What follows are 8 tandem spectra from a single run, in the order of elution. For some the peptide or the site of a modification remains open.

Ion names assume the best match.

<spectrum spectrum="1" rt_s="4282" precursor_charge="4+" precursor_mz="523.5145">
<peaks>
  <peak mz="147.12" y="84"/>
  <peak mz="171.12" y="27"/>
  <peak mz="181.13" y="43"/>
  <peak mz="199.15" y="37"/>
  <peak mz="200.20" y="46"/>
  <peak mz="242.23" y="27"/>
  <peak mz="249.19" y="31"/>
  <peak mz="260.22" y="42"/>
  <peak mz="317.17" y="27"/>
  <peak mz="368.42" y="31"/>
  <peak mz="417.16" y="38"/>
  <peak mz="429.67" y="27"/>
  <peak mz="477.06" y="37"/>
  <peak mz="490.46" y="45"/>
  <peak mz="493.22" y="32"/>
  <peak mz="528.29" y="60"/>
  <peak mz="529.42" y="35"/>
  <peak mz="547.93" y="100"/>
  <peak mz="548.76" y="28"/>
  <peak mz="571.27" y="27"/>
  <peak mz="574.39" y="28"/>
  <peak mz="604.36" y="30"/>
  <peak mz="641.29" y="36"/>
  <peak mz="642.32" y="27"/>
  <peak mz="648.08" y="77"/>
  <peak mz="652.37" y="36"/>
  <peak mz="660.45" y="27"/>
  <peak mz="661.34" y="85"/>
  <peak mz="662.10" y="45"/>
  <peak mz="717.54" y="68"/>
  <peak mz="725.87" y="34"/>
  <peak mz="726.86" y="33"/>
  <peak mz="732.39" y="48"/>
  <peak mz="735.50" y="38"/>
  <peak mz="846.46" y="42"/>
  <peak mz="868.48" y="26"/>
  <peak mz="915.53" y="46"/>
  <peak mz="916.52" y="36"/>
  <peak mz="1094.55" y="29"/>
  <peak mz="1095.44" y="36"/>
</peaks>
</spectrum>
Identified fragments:
* 147.12 = y1
* 260.22 = y2
* 317.17 = y3
* 735.50 = y6
* 368.42 = y6++
* 1094.55 = y9
* 547.93 = y9++
* 604.36 = y10++
* 661.34 = y11++
* 725.87 = y12++
* 846.46 = y14++
* 171.12 = b1
* 528.29 = b5
* 571.27 = y5-NH3
* 242.23 = b2 or y2-H2O
* 490.46 = y8++ or b9-H2O++
* 641.29 = b6 or y17+++
Candidates:
1. (+42.01)-KAGTQIENIDEDFRDGLK: 85%

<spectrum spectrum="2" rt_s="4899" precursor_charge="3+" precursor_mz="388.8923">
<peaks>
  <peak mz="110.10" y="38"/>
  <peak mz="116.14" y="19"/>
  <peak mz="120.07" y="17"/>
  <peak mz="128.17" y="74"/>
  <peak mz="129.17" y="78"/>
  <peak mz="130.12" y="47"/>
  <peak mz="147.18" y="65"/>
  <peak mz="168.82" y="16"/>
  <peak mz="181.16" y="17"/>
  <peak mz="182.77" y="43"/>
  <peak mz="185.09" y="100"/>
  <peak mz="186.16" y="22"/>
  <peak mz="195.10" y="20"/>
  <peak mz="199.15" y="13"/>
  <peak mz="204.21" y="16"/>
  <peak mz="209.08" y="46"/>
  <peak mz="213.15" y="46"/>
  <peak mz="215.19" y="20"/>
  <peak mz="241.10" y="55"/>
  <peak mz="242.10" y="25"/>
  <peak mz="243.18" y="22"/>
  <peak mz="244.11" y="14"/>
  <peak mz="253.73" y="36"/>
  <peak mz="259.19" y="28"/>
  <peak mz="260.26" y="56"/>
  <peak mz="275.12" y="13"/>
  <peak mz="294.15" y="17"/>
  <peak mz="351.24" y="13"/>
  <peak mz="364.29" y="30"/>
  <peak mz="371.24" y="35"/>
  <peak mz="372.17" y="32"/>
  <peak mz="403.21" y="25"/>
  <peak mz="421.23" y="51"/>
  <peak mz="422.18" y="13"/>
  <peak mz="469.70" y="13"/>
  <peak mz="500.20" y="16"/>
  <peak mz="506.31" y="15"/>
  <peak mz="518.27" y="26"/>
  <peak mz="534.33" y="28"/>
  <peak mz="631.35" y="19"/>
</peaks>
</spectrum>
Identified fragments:
* 147.18 = y1
* 260.26 = y2
* 518.27 = y4
* 631.35 = y5
* 469.70 = y8++
* 182.77 = b3++
* 421.23 = b4
* 534.33 = b5
* 129.17 = y1-H2O
* 403.21 = b4-H2O
* 128.17 = a1
* 199.15 = a2
* 110.10 = Imm-H
* 422.18 = b4 13C
Candidates:
1. (+42.01)-LAHGLLEELK: 90%

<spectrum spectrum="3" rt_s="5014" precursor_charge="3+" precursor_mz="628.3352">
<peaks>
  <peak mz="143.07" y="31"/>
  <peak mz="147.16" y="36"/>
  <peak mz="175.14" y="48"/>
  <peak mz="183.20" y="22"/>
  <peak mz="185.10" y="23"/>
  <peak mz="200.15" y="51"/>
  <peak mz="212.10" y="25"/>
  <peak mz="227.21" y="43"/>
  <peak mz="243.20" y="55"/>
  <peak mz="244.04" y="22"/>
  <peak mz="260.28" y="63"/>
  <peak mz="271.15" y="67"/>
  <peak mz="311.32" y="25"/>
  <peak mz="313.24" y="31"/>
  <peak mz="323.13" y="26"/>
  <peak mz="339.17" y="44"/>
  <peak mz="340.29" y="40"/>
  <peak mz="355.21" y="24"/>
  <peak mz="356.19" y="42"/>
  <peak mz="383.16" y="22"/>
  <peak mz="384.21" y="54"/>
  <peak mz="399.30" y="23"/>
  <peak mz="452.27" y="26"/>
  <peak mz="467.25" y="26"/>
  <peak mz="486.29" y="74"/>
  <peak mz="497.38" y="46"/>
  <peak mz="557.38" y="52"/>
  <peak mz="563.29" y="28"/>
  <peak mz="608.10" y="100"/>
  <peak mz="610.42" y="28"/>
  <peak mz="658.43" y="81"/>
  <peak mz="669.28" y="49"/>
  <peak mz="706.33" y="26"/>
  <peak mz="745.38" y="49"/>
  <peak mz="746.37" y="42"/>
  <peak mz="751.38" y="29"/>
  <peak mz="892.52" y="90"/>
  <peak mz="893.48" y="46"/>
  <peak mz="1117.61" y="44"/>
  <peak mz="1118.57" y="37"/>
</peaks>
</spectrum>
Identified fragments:
* 147.16 = y1
* 260.28 = y2
* 486.29 = y4
* 557.38 = y5
* 658.43 = y6
* 745.38 = y7
* 892.52 = y8
* 1117.61 = y10
* 608.10 = y11++
* 143.07 = b2
* 200.15 = b3
* 271.15 = b4
* 384.21 = b5
* 497.38 = b6
* 669.28 = b8
* 893.48 = y8 13C
* 1118.57 = y10 13C
Candidates:
1. AAGALLN(+0.98)GPPQFSTAPEIK: 95%

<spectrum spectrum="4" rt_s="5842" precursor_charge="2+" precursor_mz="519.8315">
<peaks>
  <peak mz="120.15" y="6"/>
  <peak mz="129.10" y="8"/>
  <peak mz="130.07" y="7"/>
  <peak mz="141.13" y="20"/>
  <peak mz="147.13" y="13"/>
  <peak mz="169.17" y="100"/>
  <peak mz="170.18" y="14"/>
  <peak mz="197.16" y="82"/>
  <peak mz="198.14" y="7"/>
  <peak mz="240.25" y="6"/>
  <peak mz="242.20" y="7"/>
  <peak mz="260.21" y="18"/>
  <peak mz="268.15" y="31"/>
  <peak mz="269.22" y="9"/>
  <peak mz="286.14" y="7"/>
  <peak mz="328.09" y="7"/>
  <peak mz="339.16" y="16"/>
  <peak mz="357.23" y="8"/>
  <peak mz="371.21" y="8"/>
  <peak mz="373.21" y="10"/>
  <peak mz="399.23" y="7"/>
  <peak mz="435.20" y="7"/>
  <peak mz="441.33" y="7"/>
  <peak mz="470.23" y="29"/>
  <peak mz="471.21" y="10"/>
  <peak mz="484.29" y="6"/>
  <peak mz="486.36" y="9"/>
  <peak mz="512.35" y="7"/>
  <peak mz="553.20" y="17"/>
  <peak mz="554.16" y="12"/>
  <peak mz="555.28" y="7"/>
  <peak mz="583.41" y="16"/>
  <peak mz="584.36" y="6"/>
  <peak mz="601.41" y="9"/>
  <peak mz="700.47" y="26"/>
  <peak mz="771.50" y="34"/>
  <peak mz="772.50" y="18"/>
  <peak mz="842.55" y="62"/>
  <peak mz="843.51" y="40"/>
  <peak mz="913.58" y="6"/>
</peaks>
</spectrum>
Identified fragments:
* 147.13 = y1
* 260.21 = y2
* 373.21 = y3
* 486.36 = y4
* 601.41 = y5
* 700.47 = y6
* 771.50 = y7
* 842.55 = y8
* 913.58 = y9
* 197.16 = b2
* 268.15 = b3
* 339.16 = b4
* 553.20 = b6
* 129.10 = y1-H2O
* 242.20 = y2-H2O
* 583.41 = y5-H2O
* 169.17 = a2
* 240.25 = a3
* 772.50 = y7 13C
* 843.51 = y8 13C
Candidates:
1. (+26.02)-VAAAVDLIIK: 85%

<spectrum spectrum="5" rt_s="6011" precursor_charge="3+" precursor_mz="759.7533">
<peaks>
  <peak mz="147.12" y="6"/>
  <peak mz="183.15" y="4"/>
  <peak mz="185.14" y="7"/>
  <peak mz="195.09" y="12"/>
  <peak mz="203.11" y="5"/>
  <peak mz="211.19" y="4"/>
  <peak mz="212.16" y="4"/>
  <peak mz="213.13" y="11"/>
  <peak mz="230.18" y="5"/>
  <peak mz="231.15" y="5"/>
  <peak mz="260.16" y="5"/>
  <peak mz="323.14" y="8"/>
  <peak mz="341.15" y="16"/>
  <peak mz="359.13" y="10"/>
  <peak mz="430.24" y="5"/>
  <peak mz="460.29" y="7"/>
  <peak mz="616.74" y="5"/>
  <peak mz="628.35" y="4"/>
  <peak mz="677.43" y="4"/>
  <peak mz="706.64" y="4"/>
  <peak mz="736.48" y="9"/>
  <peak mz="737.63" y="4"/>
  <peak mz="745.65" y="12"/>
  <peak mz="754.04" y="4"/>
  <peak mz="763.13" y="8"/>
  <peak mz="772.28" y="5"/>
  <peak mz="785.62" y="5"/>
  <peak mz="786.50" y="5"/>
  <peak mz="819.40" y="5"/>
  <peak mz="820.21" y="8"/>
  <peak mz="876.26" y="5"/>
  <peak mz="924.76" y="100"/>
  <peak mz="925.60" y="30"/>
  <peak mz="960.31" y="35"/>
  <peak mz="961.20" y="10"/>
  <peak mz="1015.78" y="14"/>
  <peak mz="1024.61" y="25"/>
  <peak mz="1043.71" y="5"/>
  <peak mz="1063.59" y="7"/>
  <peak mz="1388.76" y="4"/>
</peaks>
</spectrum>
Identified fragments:
* 147.12 = y1
* 260.16 = y2
* 460.29 = y4
* 785.62 = y7
* 1043.71 = y10
* 628.35 = y12++
* 706.64 = y13++
* 763.13 = y14++
* 819.40 = y15++
* 876.26 = y16++
* 924.76 = y17++
* 616.74 = y17+++
* 359.13 = b3
* 430.24 = b4
* 1015.78 = y19-NH3++
* 213.13 = b2-H2O
* 341.15 = b3-H2O
* 736.48 = b7-NH3
* 203.11 = a2
* 960.31 = y18++ or b18++
* 737.63 = b7-NH3 13C
Candidates:
1. (+42.01)-STQAPLIIRPDSGNPLDTVLK: 85%

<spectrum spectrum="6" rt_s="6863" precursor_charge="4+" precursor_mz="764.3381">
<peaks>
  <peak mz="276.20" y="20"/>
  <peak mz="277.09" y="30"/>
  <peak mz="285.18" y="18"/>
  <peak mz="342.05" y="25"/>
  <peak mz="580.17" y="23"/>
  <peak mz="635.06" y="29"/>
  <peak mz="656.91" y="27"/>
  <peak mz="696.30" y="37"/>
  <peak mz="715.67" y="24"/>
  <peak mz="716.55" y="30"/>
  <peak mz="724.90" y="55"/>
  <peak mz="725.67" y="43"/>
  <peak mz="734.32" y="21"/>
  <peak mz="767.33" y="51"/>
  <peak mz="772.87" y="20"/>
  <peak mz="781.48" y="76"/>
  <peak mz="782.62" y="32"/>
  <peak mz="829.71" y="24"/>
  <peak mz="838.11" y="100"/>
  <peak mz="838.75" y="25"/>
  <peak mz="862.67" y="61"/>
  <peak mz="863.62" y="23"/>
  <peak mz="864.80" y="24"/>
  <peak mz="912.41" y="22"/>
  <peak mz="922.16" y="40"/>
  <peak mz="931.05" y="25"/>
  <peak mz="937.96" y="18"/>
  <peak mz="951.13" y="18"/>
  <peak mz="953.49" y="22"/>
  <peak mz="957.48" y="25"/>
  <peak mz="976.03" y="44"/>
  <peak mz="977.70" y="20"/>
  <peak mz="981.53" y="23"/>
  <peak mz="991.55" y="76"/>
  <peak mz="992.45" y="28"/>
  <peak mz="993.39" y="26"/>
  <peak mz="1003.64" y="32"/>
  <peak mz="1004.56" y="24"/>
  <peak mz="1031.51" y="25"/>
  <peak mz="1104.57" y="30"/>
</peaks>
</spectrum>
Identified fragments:
* 276.20 = y2
* 734.32 = y6
* 862.67 = y7
* 991.55 = y8
* 1104.57 = y9
* 724.90 = b12++
* 781.48 = b13++
* 838.11 = b14++
* 863.62 = y7 13C
* 992.45 = y8 13C
Candidates:
1. NMAHNAEHEAC(+125.05)DLLM(+15.99)EIEQVDMLEK: 90%

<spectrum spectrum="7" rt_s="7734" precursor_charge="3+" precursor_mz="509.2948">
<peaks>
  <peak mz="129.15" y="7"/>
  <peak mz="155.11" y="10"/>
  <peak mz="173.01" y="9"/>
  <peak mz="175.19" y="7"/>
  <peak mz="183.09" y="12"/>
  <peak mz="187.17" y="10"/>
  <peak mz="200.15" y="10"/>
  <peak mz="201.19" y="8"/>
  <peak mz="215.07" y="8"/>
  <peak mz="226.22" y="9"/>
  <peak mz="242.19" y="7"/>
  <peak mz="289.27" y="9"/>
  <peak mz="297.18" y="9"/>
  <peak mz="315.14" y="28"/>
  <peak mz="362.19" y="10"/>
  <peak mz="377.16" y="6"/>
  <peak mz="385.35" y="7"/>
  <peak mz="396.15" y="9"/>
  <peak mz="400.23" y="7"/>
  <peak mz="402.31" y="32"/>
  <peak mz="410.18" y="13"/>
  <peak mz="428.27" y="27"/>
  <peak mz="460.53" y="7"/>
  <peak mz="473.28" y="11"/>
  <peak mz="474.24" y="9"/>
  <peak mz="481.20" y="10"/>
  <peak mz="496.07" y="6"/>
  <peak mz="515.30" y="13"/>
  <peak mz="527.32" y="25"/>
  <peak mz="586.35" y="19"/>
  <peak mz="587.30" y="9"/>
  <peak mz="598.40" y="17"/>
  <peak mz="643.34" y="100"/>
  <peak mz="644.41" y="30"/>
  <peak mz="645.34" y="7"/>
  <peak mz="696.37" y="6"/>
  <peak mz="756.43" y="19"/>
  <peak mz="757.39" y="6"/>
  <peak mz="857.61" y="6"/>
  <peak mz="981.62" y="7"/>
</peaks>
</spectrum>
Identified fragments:
* 175.19 = y1
* 289.27 = y2
* 402.31 = y3
* 515.30 = y4
* 586.35 = y5
* 643.34 = y6
* 756.43 = y7
* 857.61 = y8
* 315.14 = b3
* 428.27 = b4
* 527.32 = b5
* 598.40 = b6
* 981.62 = y10-H2O
* 183.09 = b2-H2O
* 297.18 = b3-H2O
* 410.18 = b4-H2O
* 400.23 = a4
* 587.30 = y5 13C
* 644.41 = y6 13C
* 757.39 = y7 13C
Candidates:
1. (+42.01)-SANLVAATLGAILNR: 85%

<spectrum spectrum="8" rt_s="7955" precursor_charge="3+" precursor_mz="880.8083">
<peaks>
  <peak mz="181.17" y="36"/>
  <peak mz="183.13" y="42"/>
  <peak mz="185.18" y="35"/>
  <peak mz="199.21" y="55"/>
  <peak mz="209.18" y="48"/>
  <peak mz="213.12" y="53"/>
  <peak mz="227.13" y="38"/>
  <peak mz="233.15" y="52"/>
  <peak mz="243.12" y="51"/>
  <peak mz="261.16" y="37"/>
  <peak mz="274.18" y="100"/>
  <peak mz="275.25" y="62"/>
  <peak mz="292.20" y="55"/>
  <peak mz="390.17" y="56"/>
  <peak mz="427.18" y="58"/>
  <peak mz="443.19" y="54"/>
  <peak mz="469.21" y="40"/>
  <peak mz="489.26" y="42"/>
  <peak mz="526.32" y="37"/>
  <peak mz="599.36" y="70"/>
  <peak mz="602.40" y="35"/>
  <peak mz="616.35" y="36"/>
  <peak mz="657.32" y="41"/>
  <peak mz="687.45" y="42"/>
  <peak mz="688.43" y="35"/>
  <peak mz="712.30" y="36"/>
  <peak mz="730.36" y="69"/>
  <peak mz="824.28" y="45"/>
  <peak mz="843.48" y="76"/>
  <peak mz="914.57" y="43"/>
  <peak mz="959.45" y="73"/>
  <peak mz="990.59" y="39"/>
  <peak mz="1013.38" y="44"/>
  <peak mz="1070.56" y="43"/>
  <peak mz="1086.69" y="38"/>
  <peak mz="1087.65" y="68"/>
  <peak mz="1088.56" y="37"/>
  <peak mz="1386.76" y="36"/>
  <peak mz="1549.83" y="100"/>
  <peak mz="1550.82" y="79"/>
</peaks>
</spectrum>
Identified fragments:
* 390.17 = y4
* 489.26 = y5
* 602.40 = y6
* 730.36 = y7
* 843.48 = y8
* 990.59 = y9
* 1549.83 = y14
* 1013.38 = y18++
* 1086.69 = y19++
* 227.13 = b2
* 469.21 = b4
* 616.35 = b5
* 687.45 = b6
* 199.21 = a2
* 1550.82 = y14 13C
Candidates:
1. (+42.01)-LANQFAIYKPVTDFFLQLVDAGK: 65%

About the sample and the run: Organisms in this study: Homo sapiens and Mus musculus. Conditions of this sample: extract: in-gel tryptic digest. The peptides come from proteins digested with trypsin. The instrument in this experiment was Orbitrap Fusion Lumos; ions were fragmented by HCD. Fragment masses are of low resolution, good to about 0.5 m/z.